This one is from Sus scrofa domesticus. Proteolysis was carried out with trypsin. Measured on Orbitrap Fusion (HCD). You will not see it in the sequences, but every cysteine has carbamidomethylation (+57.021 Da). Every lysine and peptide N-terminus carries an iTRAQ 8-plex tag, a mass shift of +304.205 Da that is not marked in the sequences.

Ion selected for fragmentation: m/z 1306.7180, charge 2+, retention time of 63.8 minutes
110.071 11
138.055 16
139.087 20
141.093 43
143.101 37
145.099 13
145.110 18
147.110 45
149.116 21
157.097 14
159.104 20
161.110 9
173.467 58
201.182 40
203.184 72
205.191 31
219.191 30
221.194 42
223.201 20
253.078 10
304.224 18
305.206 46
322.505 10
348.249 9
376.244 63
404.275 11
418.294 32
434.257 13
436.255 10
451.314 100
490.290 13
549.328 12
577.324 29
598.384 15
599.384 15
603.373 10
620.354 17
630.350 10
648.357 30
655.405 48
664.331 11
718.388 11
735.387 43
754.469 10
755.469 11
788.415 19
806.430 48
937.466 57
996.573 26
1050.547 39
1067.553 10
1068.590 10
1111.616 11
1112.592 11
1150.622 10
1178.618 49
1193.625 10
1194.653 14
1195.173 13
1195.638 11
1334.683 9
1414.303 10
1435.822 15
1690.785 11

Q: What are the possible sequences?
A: AGGSASAMLQPLLDNQVGFK (confidence 0.99)

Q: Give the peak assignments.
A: 348.249: a1 | 376.244: b1 | 451.314: y1 | 490.290: b3 | 549.328: a4 | 577.324: b4 | 598.384: y2 | 630.350: b5-18 | 648.357: b5 | 655.405: y3 | 735.387: b6 | 754.469: y4 | 788.415: b7-18 | 806.430: b7 | 937.466: b8 | 996.573: y6 | 1050.547: b9 | 1111.616: y7 | 1178.618: b10